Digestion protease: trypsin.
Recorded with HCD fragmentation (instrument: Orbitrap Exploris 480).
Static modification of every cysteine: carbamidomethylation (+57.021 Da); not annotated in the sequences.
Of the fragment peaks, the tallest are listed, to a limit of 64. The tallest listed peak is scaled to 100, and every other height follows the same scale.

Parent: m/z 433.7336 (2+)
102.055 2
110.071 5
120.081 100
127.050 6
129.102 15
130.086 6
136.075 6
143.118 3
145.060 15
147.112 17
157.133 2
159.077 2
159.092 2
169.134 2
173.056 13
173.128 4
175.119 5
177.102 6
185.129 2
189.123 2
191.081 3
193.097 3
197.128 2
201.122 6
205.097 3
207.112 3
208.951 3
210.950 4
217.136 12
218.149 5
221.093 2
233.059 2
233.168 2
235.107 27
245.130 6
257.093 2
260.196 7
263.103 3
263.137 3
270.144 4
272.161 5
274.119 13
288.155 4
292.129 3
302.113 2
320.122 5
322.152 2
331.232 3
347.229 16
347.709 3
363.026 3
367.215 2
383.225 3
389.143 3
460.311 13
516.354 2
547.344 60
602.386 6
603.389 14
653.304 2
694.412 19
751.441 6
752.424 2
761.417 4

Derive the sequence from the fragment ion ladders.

The precursor is at m/z 433.7336, its charge is 2+, and its neutral mass is 865.453 Da.

y series, read from the C-terminus, beginning at water plus a proton (19.018):
y1 147.112: +128.094 = K
y2 260.196: +113.084 = L/I
y3 347.229: +87.033 = S
y4 460.311: +113.082 = L/I
y5 547.344: +87.033 = S
y6 694.412: +147.068 = F
The whole peptide (MH+) lies 172.05 above the last y ion, matching a gap that may be D + G (this step gives no order)

b series, read from the N-terminus, beginning at a proton (1.007):
b2 173.056: +172.049 = a gap that may be D + G (this step gives no order)
b3 320.122: +147.066 = F

Combined: [172.049]FSLSLK. These steps give only the mass of each gap. Any L could be I.

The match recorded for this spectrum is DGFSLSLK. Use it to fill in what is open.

Gap 172.049 -> DG (172.048)
Its calculated mass is 865.455 Da, and the precursor gives 865.453.

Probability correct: 0.99
Fragment annotation: immonium F 120.081, y5 547.344, internal-FS 235.107, y6 694.412, y1 147.112, y3 347.229, y1-H2O 129.102, a2 145.060, y4 460.311, b2 173.056, y2 260.196, internal-SL 201.122, internal-GF-CO 177.102, y1-NH3 130.086, b3 320.122, internal-SL-CO 173.128, internal-SLS 288.155, internal-SLS-H2O 270.144, internal-FS-CO 207.112, a3 292.129, b4-H2O 389.143, y6²⁺ 347.709, internal-GF 205.097, b3-H2O 302.113, y7-H2O²⁺ 367.215